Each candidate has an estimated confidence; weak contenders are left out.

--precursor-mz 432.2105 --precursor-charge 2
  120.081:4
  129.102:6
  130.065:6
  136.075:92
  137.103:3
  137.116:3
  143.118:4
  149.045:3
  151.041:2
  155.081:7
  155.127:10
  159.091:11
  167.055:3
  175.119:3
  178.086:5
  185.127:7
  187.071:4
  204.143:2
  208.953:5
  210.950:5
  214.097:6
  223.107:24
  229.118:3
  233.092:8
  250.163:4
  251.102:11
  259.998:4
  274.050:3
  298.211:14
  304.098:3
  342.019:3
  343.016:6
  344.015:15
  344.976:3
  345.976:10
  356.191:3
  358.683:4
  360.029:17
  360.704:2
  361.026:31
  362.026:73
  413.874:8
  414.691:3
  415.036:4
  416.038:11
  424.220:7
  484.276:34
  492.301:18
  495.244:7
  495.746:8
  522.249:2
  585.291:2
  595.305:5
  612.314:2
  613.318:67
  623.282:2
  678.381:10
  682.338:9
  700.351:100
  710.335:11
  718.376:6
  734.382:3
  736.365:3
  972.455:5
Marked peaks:
185.127	y1 +R(+10)
298.211	y2 +I
484.276	y4 +GE
613.318	y5 +E
700.351	y6 +S
251.102	b2 +YS
595.305	y5-H2O
682.338	y6-H2O
233.092	b2-H2O
223.107	a2
187.071	internal EG
136.075	immonium Y
Rank 1: YSEGEIR(+10)
Probability correct: 99%
Modified residues: a heavy SILAC label on R7 | Chemical formula: C30[13C]6H56N6[15N]4O14 | Mass error: +0.5 ppm | Matched intensity: 49% | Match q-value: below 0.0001 | Protein: Ubiquitin carboxyl-terminal hydrolase isozyme L5 (UCHL5, Q9Y5K5) | Location: 211-217

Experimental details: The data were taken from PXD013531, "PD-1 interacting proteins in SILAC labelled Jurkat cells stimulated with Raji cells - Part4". Organism of origin: Homo sapiens. Digestion protease: trypsin. These spectra were measured on Orbitrap Fusion Lumos. Fragment m/z values are singly charged equivalents where a charge could be assigned, and as recorded otherwise.